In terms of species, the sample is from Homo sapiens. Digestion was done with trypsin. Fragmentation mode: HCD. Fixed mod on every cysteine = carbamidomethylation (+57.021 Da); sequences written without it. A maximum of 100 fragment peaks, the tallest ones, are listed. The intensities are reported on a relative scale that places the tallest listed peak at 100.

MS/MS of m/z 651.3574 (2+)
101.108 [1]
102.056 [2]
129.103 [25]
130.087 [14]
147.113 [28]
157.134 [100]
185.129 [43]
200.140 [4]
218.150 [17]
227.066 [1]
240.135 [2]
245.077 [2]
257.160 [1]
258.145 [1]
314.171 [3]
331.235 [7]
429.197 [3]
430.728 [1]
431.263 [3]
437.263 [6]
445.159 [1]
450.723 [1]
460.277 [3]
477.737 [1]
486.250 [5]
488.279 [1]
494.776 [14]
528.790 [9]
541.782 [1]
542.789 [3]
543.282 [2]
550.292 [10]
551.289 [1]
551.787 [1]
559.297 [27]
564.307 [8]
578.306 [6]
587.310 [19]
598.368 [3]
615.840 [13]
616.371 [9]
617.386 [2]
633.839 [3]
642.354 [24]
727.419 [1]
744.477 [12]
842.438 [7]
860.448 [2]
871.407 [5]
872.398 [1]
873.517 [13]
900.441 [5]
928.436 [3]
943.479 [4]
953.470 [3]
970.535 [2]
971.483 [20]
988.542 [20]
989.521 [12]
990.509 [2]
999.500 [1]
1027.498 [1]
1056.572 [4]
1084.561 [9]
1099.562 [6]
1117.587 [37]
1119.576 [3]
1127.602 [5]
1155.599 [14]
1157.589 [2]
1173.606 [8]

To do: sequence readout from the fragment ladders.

The 2+ precursor ion, m/z 651.3574, has neutral mass 1300.700 Da.

y ions read from the C-terminal end; the starting point is water plus a proton (19.018):
y1 147.113: +128.095 = K
y2 218.150: +71.037 = A
y3 331.235: +113.085 = L/I
y4 460.277: +129.042 = E
y5 616.371: +156.094 = R
y6 744.477: +128.106 = K
y7 873.517: +129.040 = E
y8 988.542: +115.025 = D
y9 1117.587: +129.045 = E
The gap from the last y ion to the whole peptide (MH+) is 184.12, which corresponds to a gap that may be A + L/I (this step gives no order)

In the b series, reading runs from the N-terminus and begins at a proton (1.007):
b2 185.129: +184.122 = a gap that may be A + L/I (this step gives no order)
b3 314.171: +129.042 = E
b4 429.197: +115.026 = D
b ion 842.438: +413.241 = residues left unassigned
b ion 971.483: +129.045 = E
b ion 1084.561: +113.078 = L/I
b ion 1155.599: +71.038 = A
Between the last b ion and the whole peptide (MH+ - H2O): 128.10 = K

Sequence with mass gaps: [184.122]EDEKRELAK. L stands for leucine or isoleucine, which have the same mass.

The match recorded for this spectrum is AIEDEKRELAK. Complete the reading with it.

184.122 Da is AI, whose residues add up to 184.121.
Its calculated mass is 1300.699 Da, and the precursor gives 1300.700.

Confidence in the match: secure, 99%
What each peak is: a2 (157.13), b2 (185.13), y9 (1117.59), y1 (147.11), y9^2 (559.30), y1-18 (129.10), precursor-18^2 (642.35), b8 (971.48), y8 (988.54), y2 (218.15), y8^2 (494.78), b10 (1155.60), y1-17 (130.09), y10^2 (615.84), y7 (873.52), y6 (744.48), y9-18^2 (550.29), b9 (1084.56), y5 (616.37), b7 (842.44), y3 (331.24), y7^2 (437.26), b10^2 (578.31), a10 (1127.60), b8^2 (486.25), a9 (1056.57), y2-18 (200.14), b3 (314.17), b9^2 (542.79), b8-18 (953.47), b4 (429.20), y5-18 (598.37), y4 (460.28), Imm-E (102.06), int(ED) (245.08), int(EK-18) (240.14), y8-18 (970.54), b8-17^2 (477.74), int(ED-18) (227.07), Imm-K (101.11), int(EK) (258.15)